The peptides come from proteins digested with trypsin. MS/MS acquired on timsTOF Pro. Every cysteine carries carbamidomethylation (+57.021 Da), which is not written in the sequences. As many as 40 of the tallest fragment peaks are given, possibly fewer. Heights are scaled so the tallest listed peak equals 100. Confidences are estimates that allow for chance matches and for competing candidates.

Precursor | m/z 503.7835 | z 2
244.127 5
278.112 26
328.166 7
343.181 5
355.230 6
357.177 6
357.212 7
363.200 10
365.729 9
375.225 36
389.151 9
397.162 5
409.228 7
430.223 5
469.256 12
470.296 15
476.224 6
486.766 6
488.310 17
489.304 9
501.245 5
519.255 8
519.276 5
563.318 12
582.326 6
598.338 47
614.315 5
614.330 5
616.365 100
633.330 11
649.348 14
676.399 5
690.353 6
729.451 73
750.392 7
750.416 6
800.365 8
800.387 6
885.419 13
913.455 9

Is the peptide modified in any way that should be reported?
None to report.

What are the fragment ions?
- y5, 616.365
- y6, 729.451
- y3, 375.225
- b3, 278.112
- y4, 488.310
- y4-H2O, 470.296
- b5, 519.255
- y3-H2O, 357.212
- int(QID), 357.177
- b5-H2O, 501.245
- int(DK), 244.127
- b6-H2O, 614.330

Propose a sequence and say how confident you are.
GGYLQIDKL (confidence 0.99)

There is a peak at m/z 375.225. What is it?
The peak at m/z 375.225 is the ion y3, which here means the last 3 residues (DKL), charge 1+.

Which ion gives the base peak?
The annotation at m/z 616.365 is y5, which stands for the last 5 residues (QIDKL), charge 1+.

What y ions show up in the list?
y3, y4, y5 and y6.